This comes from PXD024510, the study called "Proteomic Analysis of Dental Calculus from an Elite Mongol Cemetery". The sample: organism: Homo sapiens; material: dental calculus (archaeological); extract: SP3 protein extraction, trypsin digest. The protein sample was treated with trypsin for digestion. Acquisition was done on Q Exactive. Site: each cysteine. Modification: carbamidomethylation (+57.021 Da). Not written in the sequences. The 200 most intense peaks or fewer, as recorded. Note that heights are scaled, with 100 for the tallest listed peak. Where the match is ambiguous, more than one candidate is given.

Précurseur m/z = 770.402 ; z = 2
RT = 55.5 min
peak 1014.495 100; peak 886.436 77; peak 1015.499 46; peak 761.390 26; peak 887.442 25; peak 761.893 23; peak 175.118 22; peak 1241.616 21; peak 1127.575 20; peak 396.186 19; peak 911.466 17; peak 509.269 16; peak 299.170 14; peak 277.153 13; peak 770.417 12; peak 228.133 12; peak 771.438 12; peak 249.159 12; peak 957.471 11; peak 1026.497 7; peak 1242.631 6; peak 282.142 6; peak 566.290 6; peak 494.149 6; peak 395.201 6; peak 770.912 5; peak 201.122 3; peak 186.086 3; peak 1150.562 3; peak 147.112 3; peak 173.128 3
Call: QGLNIGAPEEVAWR (confident)
PTMs: none
Bond coverage: 7 of 13
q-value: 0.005
Neutral mass: 1538.789 Da
Assigned peaks:
175.118: y_1
186.086: b_2
228.133: int. LN
282.142: b_3-NH3
299.170: b_3
395.201: b_4-H2O
396.186: b_4-NH3
509.269: b_5-NH3
566.290: b_6-NH3
761.390: p-H2O++
761.893: p-H2O++ isotope
886.436: y_7
887.442: y_7 isotope
957.471: y_8
1014.495: y_9
1015.499: y_9 isotope
1127.575: y_10
1241.616: y_11
1242.631: y_11 isotope